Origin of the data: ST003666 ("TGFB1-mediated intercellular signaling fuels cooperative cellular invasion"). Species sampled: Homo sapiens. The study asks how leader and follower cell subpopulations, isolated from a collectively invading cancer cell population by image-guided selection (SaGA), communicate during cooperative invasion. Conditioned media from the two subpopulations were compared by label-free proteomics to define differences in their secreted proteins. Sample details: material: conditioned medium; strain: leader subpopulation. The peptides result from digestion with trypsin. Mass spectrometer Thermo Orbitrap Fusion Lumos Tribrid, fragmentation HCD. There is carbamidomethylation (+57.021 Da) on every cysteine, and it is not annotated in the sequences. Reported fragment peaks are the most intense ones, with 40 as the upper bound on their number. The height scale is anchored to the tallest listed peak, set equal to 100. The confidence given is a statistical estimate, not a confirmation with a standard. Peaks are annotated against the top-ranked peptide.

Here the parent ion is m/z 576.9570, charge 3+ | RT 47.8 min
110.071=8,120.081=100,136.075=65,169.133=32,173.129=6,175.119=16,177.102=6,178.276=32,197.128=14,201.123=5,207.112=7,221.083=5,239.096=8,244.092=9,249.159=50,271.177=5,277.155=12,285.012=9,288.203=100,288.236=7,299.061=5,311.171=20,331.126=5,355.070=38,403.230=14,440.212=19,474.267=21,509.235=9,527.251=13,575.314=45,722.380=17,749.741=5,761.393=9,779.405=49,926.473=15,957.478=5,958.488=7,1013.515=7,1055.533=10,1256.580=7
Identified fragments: y1 at 175.12 | y2 at 288.20 | y3 at 403.23 | y4 at 474.27 | y5 at 575.31 | y6 at 722.38 | y7 at 779.41 | y8 at 926.47 | y11 at 1256.58 | b2 at 277.16 | y2-NH3 at 271.18 | y7-H2O at 761.39 | a2 at 249.16 | int. PV-CO at 169.13 | int. PV at 197.13 | int. NE at 244.09 | int. PVN at 311.17 | int. NES at 331.13 | int. PVNE at 440.21 | imm(F) at 120.08 | imm(Y) at 136.08
Shortlist: {"YLPVNESFGFTADLR": "very high, 99%"}
Modifications: none
Chemical formula: C80H117N19O24
Error: -1.6 ppm
Share of listed intensity explained: 76%
Bonds covered: 10 of 14
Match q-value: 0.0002
Protein match: Elongation factor 2 (EEF2, P13639)
Position in protein: 787-801
Taxon: Homo sapiens
Observed mass: 1727.849 Da